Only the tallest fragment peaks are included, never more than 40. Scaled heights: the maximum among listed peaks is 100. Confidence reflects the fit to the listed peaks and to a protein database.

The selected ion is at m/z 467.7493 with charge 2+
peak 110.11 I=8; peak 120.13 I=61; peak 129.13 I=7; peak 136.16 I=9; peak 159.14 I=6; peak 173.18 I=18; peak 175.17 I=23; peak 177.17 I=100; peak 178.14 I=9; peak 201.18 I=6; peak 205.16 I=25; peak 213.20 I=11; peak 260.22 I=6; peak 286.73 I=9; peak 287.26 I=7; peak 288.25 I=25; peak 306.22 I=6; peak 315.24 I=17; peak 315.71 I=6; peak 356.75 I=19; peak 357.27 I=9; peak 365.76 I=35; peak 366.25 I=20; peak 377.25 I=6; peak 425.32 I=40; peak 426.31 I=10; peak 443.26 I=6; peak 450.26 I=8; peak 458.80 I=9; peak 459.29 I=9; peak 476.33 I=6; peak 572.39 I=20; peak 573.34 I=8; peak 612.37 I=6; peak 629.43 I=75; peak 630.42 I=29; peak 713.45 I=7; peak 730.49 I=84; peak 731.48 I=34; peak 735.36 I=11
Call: GFTGFHIR
How sure: 99%
Mods: none
Bonds covered: 6 of 7
Taxon: Nitrosopumilus maritimus
Neutral mass: 933.484 Da
Order not shown by the fragments: G1-F2
Annotated peaks:
110.11: immonium H
120.13: immonium F
175.17: y1
177.17: a2
205.16: b2
286.73: y4++
288.25: y2
306.22: b3
315.24: y5++ or b6-H2O++
356.75: y6-H2O++
365.76: y6++
425.32: y3
426.31: y3 13C
458.80: precursor-H2O++
572.39: y4
573.34: y4 13C
612.37: y5-NH3
629.43: y5
630.42: y5 13C
713.45: y6-NH3
730.49: y6
731.48: y6 13C

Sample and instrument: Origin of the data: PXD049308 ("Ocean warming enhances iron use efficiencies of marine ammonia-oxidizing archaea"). Origin (species): Nitrosopumilus maritimus SCM1. Experimental condition: strain: SCM1; material: whole cells; medium: trace metal clean medium with 1 mM ammonia. The peptides come from proteins digested with trypsin. Analysis was carried out on Orbitrap Fusion. Low-resolution MS/MS; allow 0.5 m/z on fragment masses.